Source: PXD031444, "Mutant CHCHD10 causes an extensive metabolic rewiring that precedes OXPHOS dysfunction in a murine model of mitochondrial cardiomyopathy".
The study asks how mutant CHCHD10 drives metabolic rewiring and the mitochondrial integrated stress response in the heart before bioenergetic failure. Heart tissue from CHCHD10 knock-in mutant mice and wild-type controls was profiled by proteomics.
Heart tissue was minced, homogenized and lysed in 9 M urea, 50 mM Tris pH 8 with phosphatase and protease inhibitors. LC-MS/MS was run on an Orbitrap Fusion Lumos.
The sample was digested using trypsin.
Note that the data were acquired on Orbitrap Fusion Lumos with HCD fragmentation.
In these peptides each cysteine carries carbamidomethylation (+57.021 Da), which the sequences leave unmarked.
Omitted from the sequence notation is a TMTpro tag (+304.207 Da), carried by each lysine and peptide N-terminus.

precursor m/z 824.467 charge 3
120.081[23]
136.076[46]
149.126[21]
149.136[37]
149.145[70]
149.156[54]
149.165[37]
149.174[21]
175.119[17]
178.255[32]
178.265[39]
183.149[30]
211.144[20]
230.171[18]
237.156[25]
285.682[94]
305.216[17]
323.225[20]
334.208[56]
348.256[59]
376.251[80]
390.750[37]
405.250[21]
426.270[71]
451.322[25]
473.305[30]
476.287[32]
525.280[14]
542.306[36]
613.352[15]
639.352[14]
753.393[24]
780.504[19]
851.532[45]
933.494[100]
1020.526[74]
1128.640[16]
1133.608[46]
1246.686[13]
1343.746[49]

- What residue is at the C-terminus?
  Arginine (R).

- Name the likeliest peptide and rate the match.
  APPPIAYNPLLSPFFPQAAR (firm)

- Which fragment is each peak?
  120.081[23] [F immonium]
136.076[46] [Y immonium]
149.126[21] [unknown]
149.136[37] [unknown]
149.145[70] [unknown]
149.156[54] [unknown]
149.165[37] [unknown]
149.174[21] [unknown]
175.119[17] [y1]
178.255[32] [unknown]
178.265[39] [unknown]
183.149[30] [int. PI-CO]
211.144[20] [int. PI]
230.171[18] [unknown]
237.156[25] [unknown]
285.682[94] [unknown]
305.216[17] [cleaved tag]
323.225[20] [unknown]
334.208[56] [unknown]
348.256[59] [a1]
376.251[80] [b1]
390.750[37] [unknown]
405.250[21] [int. PPPI]
426.270[71] [unknown]
451.322[25] [unknown]
473.305[30] [b2]
476.287[32] [int. PPPIA]
525.280[14] [y5-NH3]
542.306[36] [y5]
613.352[15] [unknown]
639.352[14] [int. PPPIAY]
753.393[24] [unknown]
780.504[19] [unknown]
851.532[45] [b6]
933.494[100] [y8]
1020.526[74] [y9]
1128.640[16] [b8]
1133.608[46] [y10]
1246.686[13] [y11]
1343.746[49] [y12]

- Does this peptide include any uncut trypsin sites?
  No.

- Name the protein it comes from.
  Synaptopodin 2-like protein (Synpo2l, Q8BWB1), residues 806 to 825.

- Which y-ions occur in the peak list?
  y1, y5, y8, y9, y10, y11 and y12.

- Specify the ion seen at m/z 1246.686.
  m/z 1246.686 is labelled y11, which refers to the last 11 residues (LLSPFFPQAAR), charge 1+.